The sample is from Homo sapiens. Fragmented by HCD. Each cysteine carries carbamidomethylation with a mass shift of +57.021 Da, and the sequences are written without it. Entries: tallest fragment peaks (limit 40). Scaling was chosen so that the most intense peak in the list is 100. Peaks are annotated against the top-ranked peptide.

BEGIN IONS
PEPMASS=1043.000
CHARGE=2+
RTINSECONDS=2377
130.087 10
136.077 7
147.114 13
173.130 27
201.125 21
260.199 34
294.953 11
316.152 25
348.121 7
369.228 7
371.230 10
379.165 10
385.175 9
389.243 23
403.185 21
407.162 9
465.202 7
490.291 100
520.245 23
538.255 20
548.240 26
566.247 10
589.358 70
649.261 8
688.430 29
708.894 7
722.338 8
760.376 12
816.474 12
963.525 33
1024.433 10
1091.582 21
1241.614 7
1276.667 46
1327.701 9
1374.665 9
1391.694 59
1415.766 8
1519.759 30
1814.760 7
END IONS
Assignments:
y1: 147.114
y2: 260.199
y3: 389.243
y4: 490.291
y5: 589.358
y6: 688.430
y8: 963.525
y9: 1091.582
y11: 1276.667
y12: 1391.694
y13: 1519.759
y13(2+): 760.376
b2: 201.125
b3: 316.152
b4: 403.185
b5: 566.247
y1-17: 130.087
y3-18: 371.230
y12-64: 1327.701
y12-17: 1374.665
b4-18: 385.175
b5-18: 548.240
a2: 173.130
a5: 538.255
internal SYQ: 379.165
internal YQD: 407.162
imm Y: 136.077
Leading candidate: SIDSYQDGQQM(ox)QVVTELK (very strong)
PTMs: oxidation on M11
Molecular formula: C87H141N23O34S
Cleavages seen: 14 of 17
Taxon: Homo sapiens
Residues whose order the peaks leave open: S1-I2, G8-Q9, M11-Q12